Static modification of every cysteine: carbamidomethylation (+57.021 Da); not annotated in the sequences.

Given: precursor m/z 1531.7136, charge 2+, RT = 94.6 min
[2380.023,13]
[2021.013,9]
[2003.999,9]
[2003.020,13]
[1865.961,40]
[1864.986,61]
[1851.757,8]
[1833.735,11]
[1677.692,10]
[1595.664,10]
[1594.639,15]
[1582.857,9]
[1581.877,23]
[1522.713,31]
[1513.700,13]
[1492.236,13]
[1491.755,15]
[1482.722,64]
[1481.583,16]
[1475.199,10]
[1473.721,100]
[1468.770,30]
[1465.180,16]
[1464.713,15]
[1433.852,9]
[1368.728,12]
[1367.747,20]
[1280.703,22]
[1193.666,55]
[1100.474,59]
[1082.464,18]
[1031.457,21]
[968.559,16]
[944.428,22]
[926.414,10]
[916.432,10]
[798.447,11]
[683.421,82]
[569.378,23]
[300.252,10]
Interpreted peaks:
569.378: y5
683.421: y6
798.447: y7
916.432: a9
926.414: b9-18
944.428: b9
968.559: y9
1031.457: b10
1100.474: b11-98
1193.666: y11
1280.703: y12
1367.747: y13
1468.770: y14
1481.583: b14
1482.722: parent-98^2
1522.713: parent-18^2
1581.877: y15
1594.639: b15
1677.692: b16-18
1851.757: b18-18
1864.986: y18
2021.013: y20-98
2380.023: b23
Possible sequences: {"(-17.03)-QPPGTQQSHSS(+79.97)PGEITSSPQGLDNPALLR": 0.90}
Molecular formula: C126H201N38O49P
Calculated monoisotopic mass: 3061.4142 Da
Explained intensity: 66%
Stretches of unproven order: Q1-H9, P12-E14, P19-Q20, G21-L22, P25-R29

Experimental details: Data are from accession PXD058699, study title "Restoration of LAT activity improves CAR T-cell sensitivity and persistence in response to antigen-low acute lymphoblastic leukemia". Sample species: Homo sapiens. Conditions of this sample: strain: Jurkat (CD22BBz CAR clone) co-incubated with NALM6; material: cells; time: 15 min co-incubation; extract: phosphopeptides (TiO2 and Fe-NTA enrichment); fraction: high pH fraction 5. Protease: trypsin. Data were collected with HCD fragmentation on Q Exactive HF-X.